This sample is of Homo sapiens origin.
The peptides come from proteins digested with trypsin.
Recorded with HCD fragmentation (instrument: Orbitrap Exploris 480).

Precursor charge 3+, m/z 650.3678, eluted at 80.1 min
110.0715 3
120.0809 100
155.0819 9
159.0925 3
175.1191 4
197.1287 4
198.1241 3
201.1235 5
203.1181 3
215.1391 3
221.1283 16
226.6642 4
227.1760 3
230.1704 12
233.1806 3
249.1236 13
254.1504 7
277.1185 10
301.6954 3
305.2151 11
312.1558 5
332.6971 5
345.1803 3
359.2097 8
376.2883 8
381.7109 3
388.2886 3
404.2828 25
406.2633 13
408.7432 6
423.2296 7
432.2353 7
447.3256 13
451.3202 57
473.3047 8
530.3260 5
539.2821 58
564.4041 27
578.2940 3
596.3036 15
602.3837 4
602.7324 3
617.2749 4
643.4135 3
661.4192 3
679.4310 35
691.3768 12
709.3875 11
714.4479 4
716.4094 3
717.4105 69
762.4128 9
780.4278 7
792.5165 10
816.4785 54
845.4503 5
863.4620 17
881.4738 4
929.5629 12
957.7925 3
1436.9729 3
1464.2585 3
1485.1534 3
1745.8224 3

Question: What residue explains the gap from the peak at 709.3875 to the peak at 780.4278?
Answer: Here the gap is 71.0403, a match for alanine (A) with its residue mass of 71.0371.

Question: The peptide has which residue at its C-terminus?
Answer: K, lysine.

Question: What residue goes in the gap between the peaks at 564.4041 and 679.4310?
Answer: The step is 115.0269; aspartate (D) has residue mass 115.0269 and matches it.

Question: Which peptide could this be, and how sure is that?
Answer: [TMTpro]-VC[Dioxidation]GLATFEIDLK[TMTpro] 90%

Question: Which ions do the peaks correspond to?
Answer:
- F immonium, 120.0809
- int. TF-CO, 221.1283
- int. TF, 249.1236
- int. FE, 277.1185
- whole tag, 305.2151
- a1, 376.2883
- b1, 404.2828
- y1, 451.3202
- b2, 539.2821
- y2, 564.4041
- b3-H2O, 578.2940
- b3, 596.3036
- y3-H2O, 661.4192
- y3, 679.4310
- b4-H2O, 691.3768
- b4, 709.3875
- b5-H2O, 762.4128
- b5, 780.4278
- y4, 792.5165
- b6-H2O, 863.4620
- b6, 881.4738

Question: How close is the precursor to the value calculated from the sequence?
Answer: The calculated m/z is 650.3685, so the error is -1.1 ppm.

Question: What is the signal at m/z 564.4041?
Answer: Peak m/z 564.4041 -> y2: the last 2 residues (LK), charge 1+.

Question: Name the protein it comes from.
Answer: Density-regulated protein (DENR, O43583), residues 131 to 142.